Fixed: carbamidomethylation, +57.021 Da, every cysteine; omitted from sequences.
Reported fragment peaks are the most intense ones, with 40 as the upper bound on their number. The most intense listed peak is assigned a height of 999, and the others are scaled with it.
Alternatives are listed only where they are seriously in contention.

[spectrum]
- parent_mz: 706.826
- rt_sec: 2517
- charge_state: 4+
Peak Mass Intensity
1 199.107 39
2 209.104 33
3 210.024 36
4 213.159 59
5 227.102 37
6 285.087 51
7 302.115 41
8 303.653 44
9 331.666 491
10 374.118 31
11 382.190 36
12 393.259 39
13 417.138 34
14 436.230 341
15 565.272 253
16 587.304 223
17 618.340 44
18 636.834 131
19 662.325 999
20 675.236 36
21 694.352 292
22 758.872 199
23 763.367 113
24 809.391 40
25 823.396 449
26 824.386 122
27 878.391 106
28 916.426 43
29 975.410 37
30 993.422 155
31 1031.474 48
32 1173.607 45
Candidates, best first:
#1 VLAHTLTHDGQVDEEWDDTPEGFGR, high
PTMs: none
Calculated mass: 2823.2736 Da
Matched intensity: 90%
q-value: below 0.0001
From protein: Transcription termination/antitermination protein NusA (nusA, A0A9R0P2C2)
Protein positions: 57-81
Order not shown by the fragments: V1-L2, A3-Q11, G22-R25
Identified fragments: 436.230 = y4, 565.272 = y5, 662.325 = y6, 331.666 = y6^2, 763.367 = y7, 382.190 = y7^2, 878.391 = y8, 993.422 = y9, 213.159 = b2, 1173.607 = b11, 587.304 = b11^2, 636.834 = b12^2, 694.352 = b13^2, 758.872 = b14^2, 823.396 = b15^2, 916.426 = b16^2, 975.410 = y9-H2O, 199.107 = internal TP, 209.104 = internal AH, 227.102 = internal PE, 302.115 = internal WD, 374.118 = internal DEE, 417.138 = internal WDD

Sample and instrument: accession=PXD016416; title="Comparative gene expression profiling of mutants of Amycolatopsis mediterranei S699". Sample species: Amycolatopsis mediterranei S699. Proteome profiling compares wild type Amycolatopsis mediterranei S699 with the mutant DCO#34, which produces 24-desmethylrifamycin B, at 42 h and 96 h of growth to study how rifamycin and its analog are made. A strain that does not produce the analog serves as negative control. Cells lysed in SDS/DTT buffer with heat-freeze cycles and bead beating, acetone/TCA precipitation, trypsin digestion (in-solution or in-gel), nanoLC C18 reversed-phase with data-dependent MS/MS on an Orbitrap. Sample conditions: material: cells. Cleavage enzyme: trypsin. MS instrument: Q Exactive.